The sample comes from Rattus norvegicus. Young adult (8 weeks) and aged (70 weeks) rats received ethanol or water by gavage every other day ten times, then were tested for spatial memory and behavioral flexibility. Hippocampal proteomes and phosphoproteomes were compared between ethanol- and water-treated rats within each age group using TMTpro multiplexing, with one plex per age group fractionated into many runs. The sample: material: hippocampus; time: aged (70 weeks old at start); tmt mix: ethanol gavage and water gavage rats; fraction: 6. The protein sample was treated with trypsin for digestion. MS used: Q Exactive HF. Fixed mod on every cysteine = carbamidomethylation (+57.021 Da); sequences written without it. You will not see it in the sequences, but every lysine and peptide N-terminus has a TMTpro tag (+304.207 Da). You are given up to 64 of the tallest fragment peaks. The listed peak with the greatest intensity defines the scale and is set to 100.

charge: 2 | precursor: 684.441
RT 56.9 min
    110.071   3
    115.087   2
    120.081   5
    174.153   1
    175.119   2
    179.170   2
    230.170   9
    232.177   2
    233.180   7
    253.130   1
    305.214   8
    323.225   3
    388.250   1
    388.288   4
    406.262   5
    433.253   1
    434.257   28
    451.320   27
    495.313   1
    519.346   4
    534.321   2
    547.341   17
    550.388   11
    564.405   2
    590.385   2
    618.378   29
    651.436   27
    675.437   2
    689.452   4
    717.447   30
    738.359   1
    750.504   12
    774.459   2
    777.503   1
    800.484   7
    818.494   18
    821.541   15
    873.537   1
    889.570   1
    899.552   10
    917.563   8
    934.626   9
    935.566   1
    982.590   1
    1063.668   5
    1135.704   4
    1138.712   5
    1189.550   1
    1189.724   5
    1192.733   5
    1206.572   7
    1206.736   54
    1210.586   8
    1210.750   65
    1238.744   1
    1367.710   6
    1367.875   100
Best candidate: EIAVTVK (0.50); ELAVTVK (0.50)
I/L variants: identical fragment masses.
Neutral mass: 1366.867 Da
Matched peaks (best match): 451.320 = y1, 550.388 = y2, 651.436 = y3, 750.504 = y4, 821.541 = y5, 934.626 = y6, 434.257 = b1, 547.341 = b2, 618.378 = b3, 717.447 = b4, 818.494 = b5, 917.563 = b6, 800.484 = b5-H2O, 899.552 = b6-H2O, 406.262 = a1, 519.346 = a2, 590.385 = a3, 689.452 = a4, 889.570 = a6, 675.437 = parent-H2O(2+), 1367.875 = parent, 305.214 = whole tag